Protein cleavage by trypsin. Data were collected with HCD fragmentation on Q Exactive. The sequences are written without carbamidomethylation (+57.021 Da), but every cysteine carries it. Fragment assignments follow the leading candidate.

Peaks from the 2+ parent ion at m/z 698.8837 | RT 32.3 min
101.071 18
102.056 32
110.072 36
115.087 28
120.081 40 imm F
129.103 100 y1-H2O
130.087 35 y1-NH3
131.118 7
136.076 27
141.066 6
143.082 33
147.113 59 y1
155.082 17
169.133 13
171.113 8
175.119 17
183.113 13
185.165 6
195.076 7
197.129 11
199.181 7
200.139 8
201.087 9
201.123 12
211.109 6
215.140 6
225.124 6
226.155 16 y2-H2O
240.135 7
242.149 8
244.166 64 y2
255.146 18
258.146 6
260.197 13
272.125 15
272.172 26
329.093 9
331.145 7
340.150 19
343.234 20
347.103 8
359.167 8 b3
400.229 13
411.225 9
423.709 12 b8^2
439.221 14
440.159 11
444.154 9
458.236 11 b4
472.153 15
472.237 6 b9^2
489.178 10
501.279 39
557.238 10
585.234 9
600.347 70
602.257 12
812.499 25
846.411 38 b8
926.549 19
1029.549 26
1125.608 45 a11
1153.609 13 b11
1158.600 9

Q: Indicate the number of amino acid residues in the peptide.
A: 13 amino acid residues.

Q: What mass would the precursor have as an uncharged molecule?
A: It comes to 1395.753 Da, via (m/z − 1.00728) × 2.

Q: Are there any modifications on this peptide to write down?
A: Modifications to report: none.

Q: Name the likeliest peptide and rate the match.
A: SRDVPSFGPPIPK (prob. 0.85); alternatively SDRVPSFGPPIPK (prob. 0.10)

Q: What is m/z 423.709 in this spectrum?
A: m/z 423.709 is assigned as b8^2, that is, the first 8 residues (SRDVPSFG), charge 2+.

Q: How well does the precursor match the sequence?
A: The error is +1.3 ppm, given a calculated m/z of 698.8828.

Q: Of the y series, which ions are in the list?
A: y1 and y2.

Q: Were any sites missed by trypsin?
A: 1 left uncut: after R2.